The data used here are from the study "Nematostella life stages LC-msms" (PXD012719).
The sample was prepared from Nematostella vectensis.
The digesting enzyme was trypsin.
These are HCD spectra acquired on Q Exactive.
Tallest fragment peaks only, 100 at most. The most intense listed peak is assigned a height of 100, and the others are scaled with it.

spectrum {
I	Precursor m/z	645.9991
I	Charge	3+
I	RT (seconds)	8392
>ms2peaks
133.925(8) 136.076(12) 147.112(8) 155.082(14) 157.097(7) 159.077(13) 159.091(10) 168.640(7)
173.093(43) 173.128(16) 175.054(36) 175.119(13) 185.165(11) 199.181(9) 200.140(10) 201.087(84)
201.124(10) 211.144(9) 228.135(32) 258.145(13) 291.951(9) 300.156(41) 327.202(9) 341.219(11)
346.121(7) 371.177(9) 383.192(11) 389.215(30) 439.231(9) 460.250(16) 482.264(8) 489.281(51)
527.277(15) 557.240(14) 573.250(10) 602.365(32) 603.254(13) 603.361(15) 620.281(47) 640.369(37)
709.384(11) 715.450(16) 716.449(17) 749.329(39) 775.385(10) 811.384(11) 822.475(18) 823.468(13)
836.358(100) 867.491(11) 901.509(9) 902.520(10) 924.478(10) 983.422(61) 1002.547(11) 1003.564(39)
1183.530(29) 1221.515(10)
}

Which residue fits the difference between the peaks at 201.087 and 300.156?
A difference of 99.069 is observed; it matches valine (V), residue mass 99.068.

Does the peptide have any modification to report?
Yes. To report: carbamidomethylation on C13.

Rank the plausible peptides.
AEVINLLSLFSEC(+57.02)ANQK (99%)

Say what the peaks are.
147.11 [y(1)+] | 173.09 [a(2)+] | 173.13 [int. LS-CO] | 200.14 [int. IN-CO] | 201.09 [b(2)+] | 201.12 [int. LS] | 228.14 [int. IN] | 258.15 [y(2)-NH3+] | 300.16 [b(3)+] | 327.20 [int. VIN] | 341.22 [int. INL] | 389.22 [y(3)+] | 460.25 [y(4)+] | 527.28 [b(5)+] | 603.25 [y(5)-NH3+] | 620.28 [y(5)+] | 640.37 [b(6)+] | 749.33 [y(6)+] | 822.48 [b(8)-H2O+] | 823.47 [b(8)-NH3+] | 836.36 [y(7)+] | 924.48 [y(16)-NH3++] | 983.42 [y(8)+] | 1183.53 [y(10)+]

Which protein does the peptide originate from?
EF-hand domain-containing protein (NEMVEDRAFT_v1g235777, A7SPM7), residues 26 to 42.

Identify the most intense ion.
The ion y(7)+ accounts for m/z 836.358: the last 7 residues (SECANQK), charge 1+.

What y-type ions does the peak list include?
y1, y3, y4, y5, y6, y7, y8 and y10.